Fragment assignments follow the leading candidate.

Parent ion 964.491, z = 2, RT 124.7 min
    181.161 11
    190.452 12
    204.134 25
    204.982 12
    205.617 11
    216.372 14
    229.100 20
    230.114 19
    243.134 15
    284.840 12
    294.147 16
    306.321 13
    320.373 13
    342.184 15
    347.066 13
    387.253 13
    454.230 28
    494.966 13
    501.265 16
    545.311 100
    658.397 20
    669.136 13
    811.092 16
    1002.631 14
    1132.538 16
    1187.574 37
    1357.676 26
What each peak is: {"204.134": "y2", "545.311": "y5", "658.397": "y6", "1187.574": "y12", "1357.676": "y14", "243.134": "b2", "454.230": "b4-H2O", "229.100": "internal PM", "230.114": "internal QT", "342.184": "internal LPM"}
Proposed peptides: {"LEQTVAVGDGANDLPMLGK": "90%"}
Mods: none | Chemical formula: C82H138N22O29S | Monoisotopic mass: 1926.9721 Da | Explained intensity: 57% | Bonds covered: 6 of 18 | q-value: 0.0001 | Stretches of unproven order: L1-E2, Q3-V5, A6-V7, G8-D13, P15-L17, G18-K19

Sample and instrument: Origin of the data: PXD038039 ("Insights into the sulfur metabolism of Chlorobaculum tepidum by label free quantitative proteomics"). In terms of species, the sample is from Chlorobaculum tepidum TLS. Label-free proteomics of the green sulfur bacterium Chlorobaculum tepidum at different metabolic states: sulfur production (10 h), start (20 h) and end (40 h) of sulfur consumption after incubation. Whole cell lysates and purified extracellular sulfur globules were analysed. Experimental condition: material: whole cell lysate; time: 40 hours post incubation. Protein digestion was performed with trypsin. Note that fragmentation was by HCD.